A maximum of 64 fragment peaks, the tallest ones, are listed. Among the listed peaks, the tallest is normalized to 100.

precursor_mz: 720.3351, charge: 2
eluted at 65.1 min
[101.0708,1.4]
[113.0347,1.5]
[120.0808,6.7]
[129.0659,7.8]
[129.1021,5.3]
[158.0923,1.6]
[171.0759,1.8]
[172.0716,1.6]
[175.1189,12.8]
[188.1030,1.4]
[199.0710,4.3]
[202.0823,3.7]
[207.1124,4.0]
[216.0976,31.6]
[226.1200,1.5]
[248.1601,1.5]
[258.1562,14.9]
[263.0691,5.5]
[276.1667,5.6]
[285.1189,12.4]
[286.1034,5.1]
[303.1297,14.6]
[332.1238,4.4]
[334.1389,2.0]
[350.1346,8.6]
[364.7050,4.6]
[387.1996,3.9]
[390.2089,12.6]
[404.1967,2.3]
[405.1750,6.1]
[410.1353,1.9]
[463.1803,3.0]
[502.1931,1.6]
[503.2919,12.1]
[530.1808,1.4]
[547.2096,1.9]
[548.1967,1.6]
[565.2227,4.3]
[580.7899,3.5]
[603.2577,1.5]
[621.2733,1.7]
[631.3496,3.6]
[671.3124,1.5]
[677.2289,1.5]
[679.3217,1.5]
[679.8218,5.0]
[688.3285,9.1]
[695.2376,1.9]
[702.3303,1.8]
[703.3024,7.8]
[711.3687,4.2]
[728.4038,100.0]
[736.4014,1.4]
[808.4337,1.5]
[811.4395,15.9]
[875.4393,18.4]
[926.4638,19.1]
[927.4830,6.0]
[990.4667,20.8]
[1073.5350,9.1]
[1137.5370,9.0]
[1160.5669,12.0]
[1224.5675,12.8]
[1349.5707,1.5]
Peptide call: TNSFDM[Oxidation]PQLNTR
Estimated confidence: 99%
Calculated mass: 1438.6511 Da
Error: +3.2 ppm
Share of listed intensity explained: 83%
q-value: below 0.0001
Protein match: Protein PAL1 (PAL1, Q05518)
Location: 47-58
Protein's organism: Saccharomyces cerevisiae
Order not fixed by the main ion series: T1-N2
What each peak is: 101.07 immonium Q; 120.08 immonium F; 158.09 y1-NH3; 175.12 y1; 188.10 a2; 199.07 b2-NH3; 202.08 int. NS; 216.10 b2; 226.12 int. PQ; 258.16 y2-H2O; 263.07 int. DM[Oxidation]; 276.17 y2; 285.12 b3-H2O; 286.10 b3-NH3; 303.13 b3; 332.12 int. SFD-H2O; 350.13 int. SFD; 364.71 y6++; 390.21 y3; 410.14 int. FDM[Oxidation]; 503.29 y4; 547.21 b5-H2O; 548.20 b5-NH3; 565.22 b5; 631.35 y5; 688.33 precursor-CH4SO++; 695.24 b6-NH3; 728.40 y6; 811.44 y7-CH4SO; 875.44 y7; 926.46 y8-CH4SO; 990.47 y8; 1073.54 y9-CH4SO; 1137.54 y9; 1160.57 y10-CH4SO; 1224.57 y10

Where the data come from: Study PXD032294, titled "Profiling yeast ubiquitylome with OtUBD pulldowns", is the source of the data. Organism(s): Saccharomyces cerevisiae. Recorded for this sample: material: whole cell lysate, affinity pulldown eluate; medium: YPD; time: mid-exponential phase. Enzymatic digestion was performed using trypsin. Tandem mass spectra were obtained on Q Exactive.